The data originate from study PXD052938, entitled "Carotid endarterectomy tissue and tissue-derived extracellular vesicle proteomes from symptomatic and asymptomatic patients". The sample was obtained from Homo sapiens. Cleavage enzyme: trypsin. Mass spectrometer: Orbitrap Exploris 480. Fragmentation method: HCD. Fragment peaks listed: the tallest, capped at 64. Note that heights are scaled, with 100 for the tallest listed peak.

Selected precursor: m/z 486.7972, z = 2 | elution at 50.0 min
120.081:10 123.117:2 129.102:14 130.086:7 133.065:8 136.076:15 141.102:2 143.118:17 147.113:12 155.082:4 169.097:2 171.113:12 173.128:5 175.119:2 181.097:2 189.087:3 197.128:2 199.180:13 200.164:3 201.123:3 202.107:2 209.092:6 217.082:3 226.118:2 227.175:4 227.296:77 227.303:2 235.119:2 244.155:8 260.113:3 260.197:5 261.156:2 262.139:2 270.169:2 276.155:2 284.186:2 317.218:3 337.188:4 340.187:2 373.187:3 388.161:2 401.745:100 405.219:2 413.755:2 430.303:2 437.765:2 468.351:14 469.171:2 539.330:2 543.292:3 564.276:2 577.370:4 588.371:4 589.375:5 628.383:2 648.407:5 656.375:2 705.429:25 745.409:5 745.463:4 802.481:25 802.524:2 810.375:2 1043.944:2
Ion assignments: 147.11 (y1); 260.20 (y2); 317.22 (y3); 430.30 (y4); 577.37 (y5); 648.41 (y6); 705.43 (y7); 802.48 (y8); 401.75 (y8^2); 171.11 (b2); 543.29 (b6); 656.38 (b7); 129.10 (y1-H2O); 130.09 (y1-NH3); 143.12 (a2); 628.38 (a7); 141.10 (internal-AP-CO); 155.08 (internal-PG); 169.10 (internal-AP); 226.12 (internal-APG); 373.19 (internal-PGAF); 120.08 (imm. F)
What it could be:
* VAPGAFLGLK (very high)
Elemental formula: C47H77N11O11; Theoretical neutral mass: 971.5804 Da; Precursor error: -0.6 ppm; Explained intensity: 53%; Cleavages seen: 8 of 9; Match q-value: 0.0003; Protein's organism: Homo sapiens; Measured neutral mass: 971.580 Da; Cleavage: one end was not made by the enzyme; Stretches of unproven order: V1-A2